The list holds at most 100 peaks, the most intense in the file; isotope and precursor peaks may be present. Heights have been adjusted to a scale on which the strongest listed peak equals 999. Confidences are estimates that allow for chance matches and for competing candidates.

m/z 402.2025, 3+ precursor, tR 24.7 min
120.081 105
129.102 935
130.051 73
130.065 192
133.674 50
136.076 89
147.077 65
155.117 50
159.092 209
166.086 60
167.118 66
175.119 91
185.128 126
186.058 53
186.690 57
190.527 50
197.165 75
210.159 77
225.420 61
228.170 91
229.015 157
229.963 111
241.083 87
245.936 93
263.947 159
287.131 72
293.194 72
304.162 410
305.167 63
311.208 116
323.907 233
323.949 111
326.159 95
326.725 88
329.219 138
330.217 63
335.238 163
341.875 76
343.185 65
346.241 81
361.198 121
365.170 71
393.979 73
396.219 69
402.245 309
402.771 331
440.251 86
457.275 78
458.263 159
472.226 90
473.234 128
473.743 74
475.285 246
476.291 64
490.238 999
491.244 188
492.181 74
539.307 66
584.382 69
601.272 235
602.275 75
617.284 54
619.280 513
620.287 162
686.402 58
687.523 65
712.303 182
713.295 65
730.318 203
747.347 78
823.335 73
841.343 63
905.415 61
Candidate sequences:
1. KVTEQEWRE (99%)
Modified residues: none
Elemental formula: C52H81N15O18
Share of listed intensity explained: 40%
Bonds covered: 6 of 8
From protein: Clathrin light chain B (CLTB, P09497)
Position in protein: 122-130
Neutral mass: 1203.586 Da
Assignments: y1-H2O at 130.051; W immonium at 159.092; b2-H2O at 210.159; b2 at 228.170; y2-NH3 at 287.131; y2 at 304.162; y2 isotope at 305.167; b3-H2O at 311.208; b3 at 329.219; y5-H2O++ at 365.170; b4-H2O at 440.251; b4 at 458.263; y3-H2O at 472.226; y3 at 490.238; y3 isotope at 491.244; y4-H2O at 601.272; y4-H2O isotope at 602.275; y4 at 619.280; y4 isotope at 620.287; y5-NH3 at 730.318; y5 at 747.347

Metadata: The sample was taken from Homo sapiens. Sample conditions: material: frontal cortex; clinical group: Alzheimer's disease. For digestion, Lys-N was used. The instrument in this experiment was Orbitrap Eclipse; ions were fragmented by HCD.